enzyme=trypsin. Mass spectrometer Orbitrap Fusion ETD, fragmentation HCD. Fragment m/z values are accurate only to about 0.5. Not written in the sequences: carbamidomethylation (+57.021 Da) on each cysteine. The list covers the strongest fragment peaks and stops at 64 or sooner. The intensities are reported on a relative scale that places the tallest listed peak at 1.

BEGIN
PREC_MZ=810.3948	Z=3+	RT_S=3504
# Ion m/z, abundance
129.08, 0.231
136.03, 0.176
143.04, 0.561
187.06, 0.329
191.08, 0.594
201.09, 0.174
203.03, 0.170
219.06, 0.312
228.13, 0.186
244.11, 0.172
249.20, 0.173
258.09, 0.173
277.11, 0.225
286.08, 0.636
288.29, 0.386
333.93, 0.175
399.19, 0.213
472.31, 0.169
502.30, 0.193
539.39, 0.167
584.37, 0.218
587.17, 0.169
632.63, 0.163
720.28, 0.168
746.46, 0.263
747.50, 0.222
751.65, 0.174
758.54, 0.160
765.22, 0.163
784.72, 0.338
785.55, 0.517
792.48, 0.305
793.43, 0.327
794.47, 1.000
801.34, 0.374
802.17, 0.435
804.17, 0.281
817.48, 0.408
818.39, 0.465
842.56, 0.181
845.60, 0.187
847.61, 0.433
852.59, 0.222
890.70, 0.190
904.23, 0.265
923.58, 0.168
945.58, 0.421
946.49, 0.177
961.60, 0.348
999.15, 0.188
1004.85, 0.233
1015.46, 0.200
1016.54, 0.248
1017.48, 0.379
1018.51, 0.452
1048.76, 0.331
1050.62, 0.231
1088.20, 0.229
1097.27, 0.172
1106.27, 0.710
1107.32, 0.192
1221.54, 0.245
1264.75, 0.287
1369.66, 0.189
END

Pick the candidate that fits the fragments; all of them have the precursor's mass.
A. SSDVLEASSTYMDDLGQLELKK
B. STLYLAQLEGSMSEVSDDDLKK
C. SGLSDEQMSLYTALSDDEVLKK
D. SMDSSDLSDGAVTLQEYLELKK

(D)
The matched b and y ions number 2 for A, 2 for B, 4 for C and 14 for D.

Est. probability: 99%
Peak assignments:
m/z 129.08: y1-18
m/z 136.03: immonium Y
m/z 191.08: a2
m/z 201.09: b2-18
m/z 219.06: b2
m/z 258.09: y2-17
m/z 333.93: b3
m/z 746.46: y13^2
m/z 793.43: y6
m/z 804.17: y14^2
m/z 847.61: y15^2
m/z 904.23: y16^2
m/z 961.60: y17^2
m/z 1004.85: y18^2
m/z 1048.76: y19^2
m/z 1050.62: y8
m/z 1097.27: y20-18^2
m/z 1106.27: y20^2
m/z 1264.75: y10